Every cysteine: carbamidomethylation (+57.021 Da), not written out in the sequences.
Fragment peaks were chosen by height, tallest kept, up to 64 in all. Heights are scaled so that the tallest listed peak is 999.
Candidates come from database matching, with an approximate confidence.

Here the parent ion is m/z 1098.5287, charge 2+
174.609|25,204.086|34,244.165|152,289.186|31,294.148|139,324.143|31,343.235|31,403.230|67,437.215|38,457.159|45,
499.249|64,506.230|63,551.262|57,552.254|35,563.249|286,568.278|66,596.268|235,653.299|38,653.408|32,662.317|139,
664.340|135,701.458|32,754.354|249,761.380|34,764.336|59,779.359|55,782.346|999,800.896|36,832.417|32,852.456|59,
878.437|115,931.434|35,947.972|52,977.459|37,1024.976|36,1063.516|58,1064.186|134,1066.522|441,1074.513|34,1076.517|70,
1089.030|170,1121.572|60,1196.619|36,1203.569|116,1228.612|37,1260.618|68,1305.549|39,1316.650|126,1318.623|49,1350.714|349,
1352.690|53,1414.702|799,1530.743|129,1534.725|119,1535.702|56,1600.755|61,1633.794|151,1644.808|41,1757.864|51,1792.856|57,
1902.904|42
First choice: IETDHWPGPPSFAVVGPDM(+15.99)K
Certainty: secure, 99%
Error: +3.2 ppm | Matched intensity: 58% | Source protein: Actin-binding LIM protein 1 (ABLIM1, O14639) | Taxon: Homo sapiens | Stretches of unproven order: I1-E2, T3-H5, P7-G8, S11-F12, P17-D18, M19-K20
Peak identities: {"y_2+": 294.15, "internal-HW": 324.14, "y_5-CH4SO+": 499.25, "y_4+": 506.23, "y_5+": 563.25, "b_5+": 596.27, "y_6+": 662.32, "a_6+": 754.35, "y_7+": 761.38, "b_6-H2O+": 764.34, "b_6+": 782.35, "y_15++": 800.90, "y_8+": 832.42, "y_18++": 977.46, "y_10+": 1066.52, "y_12+": 1260.62, "y_14+": 1414.70, "b_14+": 1534.73, "b_15+": 1633.79, "b_18+": 1902.90}

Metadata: Material from Homo sapiens was analysed. The sample: strain: U2OS; treatment: hydroxyurea; time: 24 h; extract: His10-SUMO-2 conjugate purification (denaturing). The proteins underwent trypsin digestion. Peptides were fragmented with HCD.